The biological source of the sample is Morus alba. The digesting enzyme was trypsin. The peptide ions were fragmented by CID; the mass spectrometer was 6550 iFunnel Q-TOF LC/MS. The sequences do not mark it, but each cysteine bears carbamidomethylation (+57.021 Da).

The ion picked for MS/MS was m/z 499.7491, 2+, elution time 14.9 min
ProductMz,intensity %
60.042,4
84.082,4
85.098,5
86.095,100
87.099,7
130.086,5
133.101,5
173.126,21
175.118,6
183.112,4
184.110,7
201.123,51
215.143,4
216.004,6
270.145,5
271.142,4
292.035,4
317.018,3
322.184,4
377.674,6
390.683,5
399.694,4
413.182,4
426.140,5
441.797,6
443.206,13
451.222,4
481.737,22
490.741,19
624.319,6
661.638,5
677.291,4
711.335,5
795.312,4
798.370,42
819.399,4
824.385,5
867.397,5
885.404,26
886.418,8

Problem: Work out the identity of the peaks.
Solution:
m/z 175.118: y1
m/z 322.184: y2
m/z 624.319: y5
m/z 711.335: y6
m/z 798.370: y7
m/z 399.694: y7^2
m/z 885.404: y8
m/z 443.206: y8^2
m/z 201.123: b2
m/z 824.385: b8
m/z 390.683: y7-H2O^2
m/z 867.397: y8-H2O
m/z 183.112: b2-H2O
m/z 270.145: b3-H2O
m/z 173.126: a2
m/z 490.741: precursor-H2O^2
m/z 86.095: imm(L/I)
m/z 87.099: imm(L/I) isotope

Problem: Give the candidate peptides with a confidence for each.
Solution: ISSSSNTFR
Estimated probability: 0.99